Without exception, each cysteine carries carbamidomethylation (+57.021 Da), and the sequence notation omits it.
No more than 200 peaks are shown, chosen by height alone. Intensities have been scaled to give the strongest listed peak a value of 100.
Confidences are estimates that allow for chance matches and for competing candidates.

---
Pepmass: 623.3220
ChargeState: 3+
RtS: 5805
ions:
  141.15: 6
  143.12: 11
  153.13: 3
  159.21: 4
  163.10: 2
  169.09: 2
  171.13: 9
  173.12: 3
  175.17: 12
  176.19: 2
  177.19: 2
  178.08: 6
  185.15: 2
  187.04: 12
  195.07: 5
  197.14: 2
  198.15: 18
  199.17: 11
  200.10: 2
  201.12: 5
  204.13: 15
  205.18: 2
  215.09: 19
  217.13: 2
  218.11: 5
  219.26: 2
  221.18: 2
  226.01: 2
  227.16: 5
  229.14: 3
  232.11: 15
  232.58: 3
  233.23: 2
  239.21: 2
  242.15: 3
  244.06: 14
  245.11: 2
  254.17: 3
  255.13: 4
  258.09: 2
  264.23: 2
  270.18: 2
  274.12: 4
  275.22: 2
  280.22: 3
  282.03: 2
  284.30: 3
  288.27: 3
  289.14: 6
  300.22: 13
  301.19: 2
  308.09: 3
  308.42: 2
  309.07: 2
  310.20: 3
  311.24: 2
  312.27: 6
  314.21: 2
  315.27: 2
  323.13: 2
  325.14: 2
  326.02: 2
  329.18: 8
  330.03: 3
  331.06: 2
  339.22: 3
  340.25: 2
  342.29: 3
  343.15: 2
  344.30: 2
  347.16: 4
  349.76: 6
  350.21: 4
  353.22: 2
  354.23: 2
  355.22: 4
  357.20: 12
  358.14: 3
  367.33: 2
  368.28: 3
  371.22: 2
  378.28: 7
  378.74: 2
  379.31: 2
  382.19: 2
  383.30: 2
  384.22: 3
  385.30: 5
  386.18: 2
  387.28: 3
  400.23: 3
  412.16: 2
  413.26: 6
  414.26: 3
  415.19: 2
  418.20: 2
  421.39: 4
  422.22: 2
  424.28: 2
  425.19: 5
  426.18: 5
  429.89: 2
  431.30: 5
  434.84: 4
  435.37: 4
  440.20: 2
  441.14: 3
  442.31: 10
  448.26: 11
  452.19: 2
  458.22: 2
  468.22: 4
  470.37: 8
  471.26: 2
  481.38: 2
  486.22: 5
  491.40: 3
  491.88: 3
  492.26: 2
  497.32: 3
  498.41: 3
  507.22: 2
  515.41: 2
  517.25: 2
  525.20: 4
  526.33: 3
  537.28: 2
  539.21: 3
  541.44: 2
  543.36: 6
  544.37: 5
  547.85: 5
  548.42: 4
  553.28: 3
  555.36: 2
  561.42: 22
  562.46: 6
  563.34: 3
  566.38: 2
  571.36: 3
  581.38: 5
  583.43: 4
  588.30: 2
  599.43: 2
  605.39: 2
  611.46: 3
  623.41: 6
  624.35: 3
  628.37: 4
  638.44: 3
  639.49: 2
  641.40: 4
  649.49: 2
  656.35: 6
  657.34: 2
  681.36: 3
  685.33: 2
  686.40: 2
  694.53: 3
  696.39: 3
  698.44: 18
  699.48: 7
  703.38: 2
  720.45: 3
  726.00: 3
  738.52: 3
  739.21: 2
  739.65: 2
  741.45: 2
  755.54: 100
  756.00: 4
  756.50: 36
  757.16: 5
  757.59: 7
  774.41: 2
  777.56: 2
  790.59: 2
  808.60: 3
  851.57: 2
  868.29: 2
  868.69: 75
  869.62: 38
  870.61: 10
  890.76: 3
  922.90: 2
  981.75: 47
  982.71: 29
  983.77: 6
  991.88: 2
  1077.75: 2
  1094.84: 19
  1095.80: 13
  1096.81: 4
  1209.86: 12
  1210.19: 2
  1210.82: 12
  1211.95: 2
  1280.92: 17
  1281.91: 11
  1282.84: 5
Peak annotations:
* 175.17 = y1
* 204.13 = a2
* 232.11 = b2
* 288.27 = y2
* 289.14 = b3
* 418.20 = b4
* 448.26 = y3
* 561.42 = y4
* 562.46 = y4+i
* 588.30 = b6
* 698.44 = y5
* 699.48 = y5+i
* 755.54 = y6
* 774.41 = b8
* 868.69 = y7
* 869.62 = y7+i
* 981.75 = y8
* 982.71 = y8+i
* 1094.84 = y9
* 1095.80 = y9+i
* 1209.86 = y10
* 1280.92 = y11
* 1281.91 = y11+i
Sequences that fit:
1. ACGEGLADLIIGHLCIR (high)
Modifications: only the fixed ones
Elemental formula: C79H134N24O24S2
Theoretical neutral mass: 1866.9444 Da
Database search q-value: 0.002
Neutral mass: 1866.944 Da
Termini: one end was not made by the enzyme

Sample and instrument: Enzymatic digestion was performed using trypsin. Peptides were fragmented with HCD. The fragment scans are low resolution (about ±0.5 m/z).